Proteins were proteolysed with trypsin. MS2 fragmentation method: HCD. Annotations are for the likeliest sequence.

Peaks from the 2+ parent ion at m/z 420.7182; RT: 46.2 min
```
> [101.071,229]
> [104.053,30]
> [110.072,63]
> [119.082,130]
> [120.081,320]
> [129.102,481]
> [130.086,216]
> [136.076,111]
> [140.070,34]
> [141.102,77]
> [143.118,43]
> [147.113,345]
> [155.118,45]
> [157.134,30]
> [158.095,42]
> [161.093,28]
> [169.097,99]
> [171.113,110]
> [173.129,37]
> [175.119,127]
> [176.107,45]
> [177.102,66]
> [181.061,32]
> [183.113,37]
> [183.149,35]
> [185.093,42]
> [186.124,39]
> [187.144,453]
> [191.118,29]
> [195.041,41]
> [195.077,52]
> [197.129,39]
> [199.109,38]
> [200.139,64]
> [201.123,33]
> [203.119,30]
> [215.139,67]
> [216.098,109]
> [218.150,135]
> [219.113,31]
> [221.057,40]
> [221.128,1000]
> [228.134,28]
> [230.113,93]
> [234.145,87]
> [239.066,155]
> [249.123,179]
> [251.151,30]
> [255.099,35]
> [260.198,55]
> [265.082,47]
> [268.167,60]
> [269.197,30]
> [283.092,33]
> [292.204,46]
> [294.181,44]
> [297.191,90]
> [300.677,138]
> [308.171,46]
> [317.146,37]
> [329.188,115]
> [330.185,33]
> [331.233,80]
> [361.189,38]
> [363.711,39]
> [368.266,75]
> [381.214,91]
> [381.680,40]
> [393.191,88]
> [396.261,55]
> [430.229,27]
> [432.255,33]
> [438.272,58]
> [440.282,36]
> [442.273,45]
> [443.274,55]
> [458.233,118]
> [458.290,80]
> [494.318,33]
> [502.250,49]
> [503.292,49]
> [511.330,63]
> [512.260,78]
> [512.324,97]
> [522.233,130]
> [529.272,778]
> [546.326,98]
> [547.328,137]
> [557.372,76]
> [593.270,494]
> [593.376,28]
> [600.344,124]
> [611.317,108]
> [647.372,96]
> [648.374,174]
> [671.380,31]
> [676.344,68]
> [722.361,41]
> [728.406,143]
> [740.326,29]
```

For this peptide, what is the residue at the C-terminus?
The residue is lysine (K).

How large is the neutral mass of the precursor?
Neutral mass: 839.422 Da; formula: (m/z − 1.00728) × 2.

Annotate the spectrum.
immonium Q 101.07
immonium M 104.05
immonium F 120.08
y1-H2O 129.10
y1-NH3 130.09
y1 147.11
b2 230.11
y2 234.15
b3 329.19
y6-H2O++ 361.19
y3 381.21
y4 512.26
y5 611.32
y6-NH3 722.36

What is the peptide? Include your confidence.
{"TQVMFSK": "98%"}

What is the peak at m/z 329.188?
The peak at m/z 329.188 is assigned to b3, which represents the first 3 residues (TQV), charge 1+.